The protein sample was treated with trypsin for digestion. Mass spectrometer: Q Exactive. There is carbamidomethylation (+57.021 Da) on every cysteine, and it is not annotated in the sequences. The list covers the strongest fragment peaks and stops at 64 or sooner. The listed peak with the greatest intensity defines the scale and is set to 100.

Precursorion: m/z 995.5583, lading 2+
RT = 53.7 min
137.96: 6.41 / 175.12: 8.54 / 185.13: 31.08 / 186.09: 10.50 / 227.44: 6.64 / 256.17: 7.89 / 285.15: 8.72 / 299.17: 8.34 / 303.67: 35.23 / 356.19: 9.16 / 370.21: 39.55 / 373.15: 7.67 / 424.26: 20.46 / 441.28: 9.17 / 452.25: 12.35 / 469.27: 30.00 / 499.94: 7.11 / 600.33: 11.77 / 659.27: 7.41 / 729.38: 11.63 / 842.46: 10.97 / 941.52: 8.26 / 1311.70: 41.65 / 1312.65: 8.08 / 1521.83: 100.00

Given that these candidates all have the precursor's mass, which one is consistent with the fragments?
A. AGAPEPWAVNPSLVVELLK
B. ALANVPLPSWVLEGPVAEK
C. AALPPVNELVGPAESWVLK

Final answer: B, ALANVPLPSWVLEGPVAEK.

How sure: 0.99
Fragment annotation: 600.33 [y6], 729.38 [y7], 842.46 [y8], 941.52 [y9], 1311.70 [y12], 1521.83 [y14], 185.13 [b2], 256.17 [b3], 370.21 [b4], 469.27 [b5], 452.25 [b5-NH3], 186.09 [int AN], 285.15 [int ANV], 299.17 [int LAN], 424.26 [int NVPL]